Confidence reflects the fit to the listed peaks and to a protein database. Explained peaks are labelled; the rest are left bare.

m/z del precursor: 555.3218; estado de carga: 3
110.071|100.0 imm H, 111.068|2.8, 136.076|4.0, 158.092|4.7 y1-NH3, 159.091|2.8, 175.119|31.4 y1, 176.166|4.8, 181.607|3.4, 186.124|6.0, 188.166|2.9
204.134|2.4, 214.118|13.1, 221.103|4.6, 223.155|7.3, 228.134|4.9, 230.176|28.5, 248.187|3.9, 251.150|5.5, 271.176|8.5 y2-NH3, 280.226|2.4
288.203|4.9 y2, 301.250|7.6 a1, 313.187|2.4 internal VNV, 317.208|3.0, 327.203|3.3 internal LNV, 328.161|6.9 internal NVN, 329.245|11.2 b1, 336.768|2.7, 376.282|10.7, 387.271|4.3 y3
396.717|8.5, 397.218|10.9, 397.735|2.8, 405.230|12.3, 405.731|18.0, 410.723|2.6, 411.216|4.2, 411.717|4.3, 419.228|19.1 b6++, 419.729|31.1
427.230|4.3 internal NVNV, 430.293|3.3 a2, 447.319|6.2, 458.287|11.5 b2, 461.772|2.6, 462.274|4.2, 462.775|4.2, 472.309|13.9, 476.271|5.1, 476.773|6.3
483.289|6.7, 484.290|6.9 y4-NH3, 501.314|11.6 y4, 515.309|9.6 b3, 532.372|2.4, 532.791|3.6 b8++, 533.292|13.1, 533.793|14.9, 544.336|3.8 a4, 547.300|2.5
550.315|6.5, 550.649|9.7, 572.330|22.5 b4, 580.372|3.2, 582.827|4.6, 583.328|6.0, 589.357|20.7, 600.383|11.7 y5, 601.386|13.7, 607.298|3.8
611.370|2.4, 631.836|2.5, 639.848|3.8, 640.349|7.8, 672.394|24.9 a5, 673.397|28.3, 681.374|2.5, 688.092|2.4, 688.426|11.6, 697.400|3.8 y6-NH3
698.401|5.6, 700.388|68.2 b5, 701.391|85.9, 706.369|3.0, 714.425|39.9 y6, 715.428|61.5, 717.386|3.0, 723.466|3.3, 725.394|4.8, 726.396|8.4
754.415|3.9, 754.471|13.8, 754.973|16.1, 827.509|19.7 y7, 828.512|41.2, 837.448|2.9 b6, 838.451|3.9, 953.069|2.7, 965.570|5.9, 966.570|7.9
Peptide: [+229.1629]-VEGGQHLNVNVLR (confidence 0.99)
Calculated mass: 1662.9368 Da
Precursor error: +4.0 ppm
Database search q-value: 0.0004
Protein: Autonomous glycyl radical cofactor (grcA, P68067)
Residues: 67-79

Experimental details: Organism(s): Escherichia coli. Conditions of this sample: strain: DH5-alpha; material: cell lysate digest; medium: LB broth. Proteins were digested with trypsin. Setup: Orbitrap Fusion, HCD.